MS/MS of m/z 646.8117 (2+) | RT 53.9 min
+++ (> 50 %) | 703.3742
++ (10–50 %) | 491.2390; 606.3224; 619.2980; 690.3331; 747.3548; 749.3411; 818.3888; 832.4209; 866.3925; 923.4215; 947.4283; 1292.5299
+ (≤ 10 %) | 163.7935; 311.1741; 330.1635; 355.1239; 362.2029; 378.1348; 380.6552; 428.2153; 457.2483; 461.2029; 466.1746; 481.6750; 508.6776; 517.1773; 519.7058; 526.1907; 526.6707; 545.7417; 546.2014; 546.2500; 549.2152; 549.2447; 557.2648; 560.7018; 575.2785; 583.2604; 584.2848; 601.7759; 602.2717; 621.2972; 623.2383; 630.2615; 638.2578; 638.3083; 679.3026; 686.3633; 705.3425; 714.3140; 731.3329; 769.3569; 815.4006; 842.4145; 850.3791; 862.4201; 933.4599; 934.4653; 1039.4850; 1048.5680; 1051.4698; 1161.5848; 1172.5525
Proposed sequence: MDLTEPPFSQK
Probability correct: 0.99
Close rivals: -
Calculated monoisotopic mass: 1291.6118 Da
Precursor error: -2.3 ppm
Explained intensity: 31%
Bonds covered: 6 of 10
Matched peaks: 330.16 is internal-DLT, 362.20 is y3, 461.20 is b4, 606.32 is y5, 638.31 is precursor-17^2, 686.36 is y6-17, 703.37 is y6, 815.40 is y7-17, 832.42 is y7, 933.46 is y8, 1161.58 is y10
Further peaks fit a co-eluting peptide: TQNIYELQEAGAQGVC[Carbamidomethyl]R (3+), giving 491.24 is y4, 619.30 is y5, 690.33 is y6, 747.35 is y7, 749.34 is b6, 818.39 is y8, 947.43 is y9

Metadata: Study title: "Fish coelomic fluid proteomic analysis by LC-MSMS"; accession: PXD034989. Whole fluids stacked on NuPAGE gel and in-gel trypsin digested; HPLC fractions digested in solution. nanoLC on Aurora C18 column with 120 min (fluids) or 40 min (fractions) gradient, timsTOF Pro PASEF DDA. The sample was digested using trypsin. Acquisition was done on timsTOF Pro.